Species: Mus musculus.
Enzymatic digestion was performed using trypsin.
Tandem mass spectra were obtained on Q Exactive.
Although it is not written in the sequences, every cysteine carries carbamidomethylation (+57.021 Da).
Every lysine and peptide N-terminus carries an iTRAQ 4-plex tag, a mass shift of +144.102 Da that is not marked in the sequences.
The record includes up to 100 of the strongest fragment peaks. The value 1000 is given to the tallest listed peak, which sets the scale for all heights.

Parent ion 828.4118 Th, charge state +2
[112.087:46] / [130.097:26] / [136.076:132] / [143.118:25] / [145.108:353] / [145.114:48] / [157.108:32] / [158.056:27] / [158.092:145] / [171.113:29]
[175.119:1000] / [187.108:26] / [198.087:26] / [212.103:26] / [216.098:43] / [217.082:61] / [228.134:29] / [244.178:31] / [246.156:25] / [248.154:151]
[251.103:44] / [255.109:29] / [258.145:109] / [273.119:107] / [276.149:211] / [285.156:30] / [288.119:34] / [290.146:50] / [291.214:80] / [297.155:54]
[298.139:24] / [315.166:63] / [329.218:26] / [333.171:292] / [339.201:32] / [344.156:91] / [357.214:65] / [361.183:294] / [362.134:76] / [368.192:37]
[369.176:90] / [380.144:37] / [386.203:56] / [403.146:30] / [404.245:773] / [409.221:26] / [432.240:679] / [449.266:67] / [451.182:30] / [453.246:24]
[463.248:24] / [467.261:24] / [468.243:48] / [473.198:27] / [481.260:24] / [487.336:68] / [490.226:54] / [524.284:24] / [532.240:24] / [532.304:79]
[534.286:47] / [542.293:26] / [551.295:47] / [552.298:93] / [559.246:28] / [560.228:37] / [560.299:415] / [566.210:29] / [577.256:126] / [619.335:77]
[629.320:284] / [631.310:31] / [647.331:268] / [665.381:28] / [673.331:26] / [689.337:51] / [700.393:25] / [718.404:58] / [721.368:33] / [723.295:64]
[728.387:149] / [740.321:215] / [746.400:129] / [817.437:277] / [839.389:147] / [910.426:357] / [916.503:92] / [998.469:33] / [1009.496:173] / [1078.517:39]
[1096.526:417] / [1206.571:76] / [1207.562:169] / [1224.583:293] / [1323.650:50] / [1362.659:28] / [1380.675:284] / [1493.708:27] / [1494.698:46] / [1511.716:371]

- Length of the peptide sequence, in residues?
  The peptide has 14 residues.

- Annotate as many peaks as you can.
  y1 +R 175.12, y2 +D 290.15, y3 +A 361.18, y4 +E 490.23, y5 +S 577.26, y6 +Y 740.32, y7 +V 839.39, y8 +A 910.43, y9 +V 1009.50, y10 +S 1096.53, y11 +Q 1224.58, y12 +V 1323.65, y13 +G 1380.68, b1 +M 276.15, b2 +G 333.17, b3 +V 432.24, b4 +Q 560.30, b5 +S 647.33, b6 +V 746.40, b7 +A 817.44, b8 +V 916.50, y1-H2O 157.11, y1-NH3 158.09, y2-NH3 273.12, y3-NH3 344.16, y4-NH3 473.20, y5-H2O 559.25, y5-NH3 560.23, y6-NH3 723.30, y10-H2O 1078.52, y11-H2O 1206.57, y11-NH3 1207.56, y13-H2O 1362.66, b4-H2O 542.29, b5-H2O 629.32, b6-H2O 728.39, a1 248.15, a3 404.25, a4 532.30, a5 619.34, a6 718.40, internal VA-CO 143.12, internal VA 171.11, internal SV 187.11, internal QS-H2O 198.09, internal QS 216.10, internal SE 217.08, internal VQ 228.13, internal YS 251.10, internal SVA 258.15, internal GVQ 285.16, internal SEA 288.12, internal VQS-H2O 297.16, internal VQS 315.17, internal SVAV 357.21, internal YSE-H2O 362.13, internal YSE 380.14, internal QSVA 386.20, internal SEAD 403.15, internal YSEA 451.18, Imm-R-NH3 112.09, Imm-Y 136.08, tag ion 145.11

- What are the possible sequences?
  MGVQSVAVYSEADR (prob. 0.99)